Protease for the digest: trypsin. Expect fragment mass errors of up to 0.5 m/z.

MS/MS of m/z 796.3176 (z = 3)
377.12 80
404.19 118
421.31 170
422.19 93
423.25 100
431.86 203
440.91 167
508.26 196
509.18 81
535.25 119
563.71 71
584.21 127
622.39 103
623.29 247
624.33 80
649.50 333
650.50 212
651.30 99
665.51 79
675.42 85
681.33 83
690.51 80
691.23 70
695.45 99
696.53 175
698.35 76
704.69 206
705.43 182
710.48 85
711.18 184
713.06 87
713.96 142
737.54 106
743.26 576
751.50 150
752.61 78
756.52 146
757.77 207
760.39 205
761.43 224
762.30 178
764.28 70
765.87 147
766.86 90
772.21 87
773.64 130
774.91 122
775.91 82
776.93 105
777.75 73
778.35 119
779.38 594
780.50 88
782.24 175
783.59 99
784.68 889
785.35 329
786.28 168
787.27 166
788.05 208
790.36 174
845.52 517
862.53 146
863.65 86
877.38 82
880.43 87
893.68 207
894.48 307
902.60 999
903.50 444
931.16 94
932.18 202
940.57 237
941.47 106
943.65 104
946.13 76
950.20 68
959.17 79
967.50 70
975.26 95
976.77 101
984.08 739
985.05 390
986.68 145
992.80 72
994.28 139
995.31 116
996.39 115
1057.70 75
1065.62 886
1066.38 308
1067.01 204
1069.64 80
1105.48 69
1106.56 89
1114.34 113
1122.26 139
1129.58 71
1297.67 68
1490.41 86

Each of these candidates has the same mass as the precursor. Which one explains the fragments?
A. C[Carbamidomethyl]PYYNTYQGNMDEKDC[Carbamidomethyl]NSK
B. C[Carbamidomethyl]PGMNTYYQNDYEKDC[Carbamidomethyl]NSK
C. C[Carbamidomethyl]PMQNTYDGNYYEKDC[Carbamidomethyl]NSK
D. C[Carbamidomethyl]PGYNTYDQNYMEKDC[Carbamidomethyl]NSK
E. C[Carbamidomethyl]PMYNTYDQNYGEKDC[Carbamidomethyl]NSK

Selected: A, C[Carbamidomethyl]PYYNTYQGNMDEKDC[Carbamidomethyl]NSK. Matched fragment ions of the b and y series: 19 for A, 10 for B, 9 for C, 9 for D and 9 for E.

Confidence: 99%
Peak identities: b3 at 421.31 | y7 2+ at 440.91 | y4 at 508.26 | y4 iso1 at 509.18 | y9 2+ at 563.71 | b4 at 584.21 | y5 at 623.29 | y5 iso1 at 624.33 | y11 2+ at 649.50 | b5-NH3 at 681.33 | b5 at 698.35 | y18 3+ at 743.26 | y6 at 751.50 | y6 iso1 at 752.61 | b6-NH3 at 782.24 | y14 2+ at 845.52 | y7 at 880.43 | y15 2+ at 902.60 | b15 2+ at 940.57 | y16 2+ at 984.08 | y17 2+ at 1065.62 | y18 2+ at 1114.34 | b9-H2O at 1129.58 | y11 at 1297.67